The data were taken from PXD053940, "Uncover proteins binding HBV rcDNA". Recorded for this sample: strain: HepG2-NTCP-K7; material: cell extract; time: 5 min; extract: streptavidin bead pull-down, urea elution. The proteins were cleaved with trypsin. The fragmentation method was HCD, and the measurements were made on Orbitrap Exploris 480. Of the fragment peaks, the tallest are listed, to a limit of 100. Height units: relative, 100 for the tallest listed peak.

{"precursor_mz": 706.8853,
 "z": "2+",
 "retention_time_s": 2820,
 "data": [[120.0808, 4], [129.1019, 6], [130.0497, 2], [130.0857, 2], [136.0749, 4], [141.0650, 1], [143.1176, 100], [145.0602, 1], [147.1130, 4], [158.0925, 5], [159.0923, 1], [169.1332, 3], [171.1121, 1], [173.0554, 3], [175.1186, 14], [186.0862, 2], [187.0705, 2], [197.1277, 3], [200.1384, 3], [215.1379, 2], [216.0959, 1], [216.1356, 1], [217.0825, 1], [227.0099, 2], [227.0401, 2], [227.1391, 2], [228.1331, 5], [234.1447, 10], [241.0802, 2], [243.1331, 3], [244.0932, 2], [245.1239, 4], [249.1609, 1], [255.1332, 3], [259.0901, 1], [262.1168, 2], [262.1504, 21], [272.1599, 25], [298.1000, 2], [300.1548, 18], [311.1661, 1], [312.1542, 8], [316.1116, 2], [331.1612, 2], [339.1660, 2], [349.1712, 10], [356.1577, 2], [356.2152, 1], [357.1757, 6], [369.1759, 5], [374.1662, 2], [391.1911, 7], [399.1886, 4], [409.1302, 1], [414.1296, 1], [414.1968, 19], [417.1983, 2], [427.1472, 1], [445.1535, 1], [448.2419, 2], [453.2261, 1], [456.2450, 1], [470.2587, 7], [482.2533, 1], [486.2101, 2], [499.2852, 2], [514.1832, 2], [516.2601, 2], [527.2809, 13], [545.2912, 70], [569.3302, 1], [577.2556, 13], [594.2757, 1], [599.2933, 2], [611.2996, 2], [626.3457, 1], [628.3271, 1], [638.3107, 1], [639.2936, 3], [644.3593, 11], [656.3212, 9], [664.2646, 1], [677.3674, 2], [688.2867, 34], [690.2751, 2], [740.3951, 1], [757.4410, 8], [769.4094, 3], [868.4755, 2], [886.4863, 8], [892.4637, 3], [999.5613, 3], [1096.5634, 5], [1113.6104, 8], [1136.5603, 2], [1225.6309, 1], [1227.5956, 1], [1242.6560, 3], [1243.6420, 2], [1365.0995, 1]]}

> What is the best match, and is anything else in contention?
1) (+57.02)-IENLELVPVDSK | 90%

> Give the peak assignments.
y1 147.1130, y2 234.1447, y3 349.1712, y4 448.2419, y5 545.2912, y6 644.3593, y7 757.4410, y8 886.4863, y9 999.5613, y10 1113.6104, y11 1242.6560, b1 171.1121, b2 300.1548, b3 414.1968, b4 527.2809, b5 656.3212, b6 769.4094, b7 868.4755, y1-H2O 129.1019, y1-NH3 130.0857, y2-H2O 216.1356, y3-H2O 331.1612, y6-H2O 626.3457, y11-NH3 1225.6309, b5-H2O 638.3107, b5-NH3 639.2936, a1 143.1176, a2 272.1599, a4 499.2852, a5 628.3271, int. VP-CO 169.1332, int. VP 197.1277, int. NL-CO 200.1384, int. LE-CO 215.1379, int. EN-CO 216.0959, int. NL 228.1331, int. LE 243.1331, int. EN 244.0932, int. PVD 312.1542, int. ENL-H2O 339.1660, int. LEL 356.2152, int. ENL 357.1757, int. PVDS 399.1886, int. NLEL 470.2587

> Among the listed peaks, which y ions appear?
y1, y2, y3, y4, y5, y6, y7, y8, y9, y10 and y11.

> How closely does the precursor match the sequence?
Against the calculated m/z of 706.8852, the error is +0.1 ppm.